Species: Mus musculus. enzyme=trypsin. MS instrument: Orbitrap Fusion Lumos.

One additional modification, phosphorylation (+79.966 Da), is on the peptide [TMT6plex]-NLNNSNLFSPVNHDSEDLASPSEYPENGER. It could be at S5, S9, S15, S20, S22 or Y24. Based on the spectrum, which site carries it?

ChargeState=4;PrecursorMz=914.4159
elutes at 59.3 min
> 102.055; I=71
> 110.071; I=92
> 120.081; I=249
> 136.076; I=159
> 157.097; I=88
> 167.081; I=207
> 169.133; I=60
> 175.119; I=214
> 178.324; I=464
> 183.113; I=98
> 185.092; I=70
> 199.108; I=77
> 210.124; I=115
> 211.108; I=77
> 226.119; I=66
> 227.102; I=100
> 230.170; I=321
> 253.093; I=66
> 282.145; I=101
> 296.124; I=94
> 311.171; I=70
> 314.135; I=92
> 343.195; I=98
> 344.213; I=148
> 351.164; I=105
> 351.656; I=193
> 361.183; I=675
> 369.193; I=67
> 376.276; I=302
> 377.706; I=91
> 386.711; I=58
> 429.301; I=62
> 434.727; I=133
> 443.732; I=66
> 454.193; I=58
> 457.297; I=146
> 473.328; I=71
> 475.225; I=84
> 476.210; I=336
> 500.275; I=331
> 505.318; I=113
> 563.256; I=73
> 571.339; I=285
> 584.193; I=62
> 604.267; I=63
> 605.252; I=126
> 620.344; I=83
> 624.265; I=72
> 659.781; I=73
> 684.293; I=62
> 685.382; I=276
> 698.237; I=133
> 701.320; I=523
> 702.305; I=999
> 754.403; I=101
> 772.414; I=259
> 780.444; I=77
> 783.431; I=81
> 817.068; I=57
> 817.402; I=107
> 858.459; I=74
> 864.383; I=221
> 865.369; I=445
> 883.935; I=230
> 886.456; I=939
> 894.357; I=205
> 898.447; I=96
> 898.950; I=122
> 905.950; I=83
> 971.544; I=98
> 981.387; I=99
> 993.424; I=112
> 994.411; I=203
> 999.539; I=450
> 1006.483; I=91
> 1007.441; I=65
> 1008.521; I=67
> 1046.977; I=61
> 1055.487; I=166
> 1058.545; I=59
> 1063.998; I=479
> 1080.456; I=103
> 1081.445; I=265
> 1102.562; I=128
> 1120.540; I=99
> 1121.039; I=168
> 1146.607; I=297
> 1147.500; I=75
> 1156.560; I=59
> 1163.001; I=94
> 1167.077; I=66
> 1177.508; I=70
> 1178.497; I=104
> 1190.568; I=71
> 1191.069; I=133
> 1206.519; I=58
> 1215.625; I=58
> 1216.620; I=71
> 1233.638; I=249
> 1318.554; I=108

A modification at S20 accounts for y9 at 1080.456 and y10 at 1177.508, whereas one at S22 does not. S20 fits y7 at 864.383, y8 at 993.424 and y9 at 1080.456; the alternative, Y24, fails to. With the modification on S20 there is a fit to b16++ at 1006.483, b17++ at 1063.998 and b18++ at 1120.540; with it on S15 there is not. [TMT6plex]-NLNNSNLFSPVNHDSEDLAS[Phospho]PSEYPENGER, modified at S20.

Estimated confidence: 0.90
Assignments: 102.06 imm(E); 110.07 imm(H); 120.08 imm(F); 136.08 imm(Y); 157.10 SP-CO internal; 167.08 SP-H2O internal; 175.12 y1; 185.09 SP internal; 199.11 PE-CO internal; 227.10 PE internal; 230.17 cleaved tag; 253.09 HD internal; 296.12 PSE-H2O internal; 311.17 PVN internal; 314.14 PSE internal; 344.21 b1; 351.16 y6++; 361.18 y3; 429.30 a2; 457.30 b2; 475.23 y4; 563.26 PVNHD internal; 571.34 b3; 604.27 y5; 684.29 y6-NH3; 685.38 b4; 701.32 y6; 754.40 b5-H2O; 772.41 b5; 858.46 a6; 864.38 y7; 886.46 b6; 898.45 b14++; 898.95 b14++ isotope; 971.54 a7; 993.42 y8; 999.54 b7; 1006.48 b16++; 1055.49 b17-NH3++; 1064.00 b17++; 1080.46 y9; 1120.54 b18++; 1121.04 b18++ isotope; 1146.61 b8; 1177.51 y10; 1190.57 b20-H3PO4++; 1191.07 b20-H3PO4++ isotope; 1215.63 b9-H2O; 1216.62 b9-NH3; 1233.64 b9